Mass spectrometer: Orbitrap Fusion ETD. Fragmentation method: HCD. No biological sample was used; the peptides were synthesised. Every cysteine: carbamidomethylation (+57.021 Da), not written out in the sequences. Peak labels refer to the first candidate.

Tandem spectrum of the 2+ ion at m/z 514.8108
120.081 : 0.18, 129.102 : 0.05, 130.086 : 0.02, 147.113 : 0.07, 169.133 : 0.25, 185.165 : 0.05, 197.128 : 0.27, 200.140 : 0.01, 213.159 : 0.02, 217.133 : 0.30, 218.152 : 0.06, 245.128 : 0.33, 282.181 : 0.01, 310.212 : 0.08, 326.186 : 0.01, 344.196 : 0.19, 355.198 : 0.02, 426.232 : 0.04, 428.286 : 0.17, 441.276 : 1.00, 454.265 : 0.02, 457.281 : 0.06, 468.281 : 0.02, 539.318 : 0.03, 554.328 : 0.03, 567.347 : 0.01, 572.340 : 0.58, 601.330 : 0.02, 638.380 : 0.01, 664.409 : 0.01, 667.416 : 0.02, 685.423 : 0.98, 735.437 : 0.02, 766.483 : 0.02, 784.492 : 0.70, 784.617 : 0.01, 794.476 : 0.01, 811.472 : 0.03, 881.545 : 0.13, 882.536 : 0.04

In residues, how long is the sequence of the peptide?
Length: 10 residues.

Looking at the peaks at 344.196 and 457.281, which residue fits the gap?
Taking the difference yields 113.085, in agreement with leucine or isoleucine (L/I), residue mass 113.084.

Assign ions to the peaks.
y1	147.113
y2	218.152
y4	428.286
y6	572.340
y7	685.423
y8	784.492
y9	881.545
y9^2+	441.276
b2	245.128
b3	344.196
b4	457.281
b6	601.330
b8	811.472
y1-18	129.102
y1-17	130.086
y2-18	200.140
y6-18	554.328
y7-18	667.416
y8-18	766.483
b3-18	326.186
a2	217.133
internal PV-28	169.133
internal VI-28	185.165
internal PV	197.128
internal VI	213.159
internal PLA	282.181
internal PVI	310.212
internal IGSP	355.198
internal PVIGS	454.265
imm(F)	120.081
y9 isotope	882.536

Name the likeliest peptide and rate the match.
FPVIGSPLAK [99%]

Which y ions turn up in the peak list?
y1, y2, y4, y6, y7, y8 and y9.